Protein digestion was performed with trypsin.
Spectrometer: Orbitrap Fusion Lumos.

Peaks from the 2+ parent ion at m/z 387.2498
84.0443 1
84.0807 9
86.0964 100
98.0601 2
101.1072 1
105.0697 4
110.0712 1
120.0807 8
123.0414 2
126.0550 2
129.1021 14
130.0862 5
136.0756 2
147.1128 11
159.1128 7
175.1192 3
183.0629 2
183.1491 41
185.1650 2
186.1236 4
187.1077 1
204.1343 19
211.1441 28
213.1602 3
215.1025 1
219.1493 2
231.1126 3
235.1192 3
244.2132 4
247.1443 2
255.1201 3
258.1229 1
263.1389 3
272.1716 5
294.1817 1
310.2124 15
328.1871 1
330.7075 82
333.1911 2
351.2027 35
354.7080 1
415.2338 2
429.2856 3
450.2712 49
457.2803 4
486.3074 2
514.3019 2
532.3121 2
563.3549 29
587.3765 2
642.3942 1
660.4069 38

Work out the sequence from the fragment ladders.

Taking the precursor at m/z 387.2498 with its charge of 2+, we get a neutral mass of 772.485 Da.

y ladder (C-terminus first), start = water + proton (19.018):
y1 147.1128: +128.0950 = K
y2 204.1343: +57.0215 = G
y3 351.2027: +147.0684 = F
y4 450.2712: +99.0685 = V
y5 563.3549: +113.0837 = L/I
y6 660.4069: +97.0520 = P
The gap from the last y ion to the whole peptide (MH+) is 113.09, which corresponds to L/I

So the match is IPIVFGK, and its mass works out to 772.485 Da. These steps cannot tell L from I.

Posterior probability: 0.99
Peak annotations: 84.0807 [Imm-K-NH3], 86.0964 [Imm-L/I], 101.1072 [Imm-K], 120.0807 [Imm-F], 129.1021 [y1-H2O], 130.0862 [y1-NH3], 147.1128 [y1], 183.1491 [a2], 185.1650 [internal IV-CO], 186.1236 [y2-H2O], 187.1077 [y2-NH3], 204.1343 [y2], 211.1441 [b2], 213.1602 [internal IV], 219.1493 [internal VF-CO], 247.1443 [internal VF], 310.2124 [internal PIV], 330.7075 [y6++], 333.1911 [y3-H2O], 351.2027 [y3], 450.2712 [y4], 457.2803 [internal PIVF], 514.3019 [internal PIVFG], 563.3549 [y5], 660.4069 [y6]